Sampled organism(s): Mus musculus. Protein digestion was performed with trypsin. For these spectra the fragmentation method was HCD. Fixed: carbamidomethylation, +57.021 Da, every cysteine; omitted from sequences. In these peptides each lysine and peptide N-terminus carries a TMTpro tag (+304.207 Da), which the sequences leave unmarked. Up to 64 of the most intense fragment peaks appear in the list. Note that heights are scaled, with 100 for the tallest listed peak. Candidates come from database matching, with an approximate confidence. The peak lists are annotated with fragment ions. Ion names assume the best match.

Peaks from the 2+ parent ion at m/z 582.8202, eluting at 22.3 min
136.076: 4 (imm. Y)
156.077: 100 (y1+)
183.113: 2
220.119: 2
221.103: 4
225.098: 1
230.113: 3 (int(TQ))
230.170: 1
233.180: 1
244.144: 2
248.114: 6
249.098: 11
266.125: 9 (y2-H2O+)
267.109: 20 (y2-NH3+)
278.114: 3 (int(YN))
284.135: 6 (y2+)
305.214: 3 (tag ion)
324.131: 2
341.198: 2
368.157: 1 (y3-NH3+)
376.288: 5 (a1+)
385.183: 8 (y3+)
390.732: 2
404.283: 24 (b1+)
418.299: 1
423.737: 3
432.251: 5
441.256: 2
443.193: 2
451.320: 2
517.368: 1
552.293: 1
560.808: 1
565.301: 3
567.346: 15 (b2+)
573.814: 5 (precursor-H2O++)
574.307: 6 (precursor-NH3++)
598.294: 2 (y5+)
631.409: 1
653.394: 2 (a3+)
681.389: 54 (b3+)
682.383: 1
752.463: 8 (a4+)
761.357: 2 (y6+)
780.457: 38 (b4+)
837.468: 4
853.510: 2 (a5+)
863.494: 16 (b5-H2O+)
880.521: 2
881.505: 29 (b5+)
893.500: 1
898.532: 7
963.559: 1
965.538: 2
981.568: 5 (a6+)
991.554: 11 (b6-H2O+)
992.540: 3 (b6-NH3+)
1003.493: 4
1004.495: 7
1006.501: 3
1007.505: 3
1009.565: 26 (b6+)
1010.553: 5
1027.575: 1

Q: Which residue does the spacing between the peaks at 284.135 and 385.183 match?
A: Here the gap is 101.048, a match for threonine (T) with its residue mass of 101.048.

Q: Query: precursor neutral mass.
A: 1163.626 Da, i.e. (m/z − 1.00728) × 2.

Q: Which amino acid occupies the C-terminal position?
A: It is histidine (H).

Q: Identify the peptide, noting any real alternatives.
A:
1. VYNVTQH (0.99)

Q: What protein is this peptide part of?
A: Large ribosomal subunit protein eL21 (Rpl21, O09167), residues 64 to 70.

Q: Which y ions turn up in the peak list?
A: y1, y2, y3, y5 and y6.

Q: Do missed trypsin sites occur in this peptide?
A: Missed sites: 0.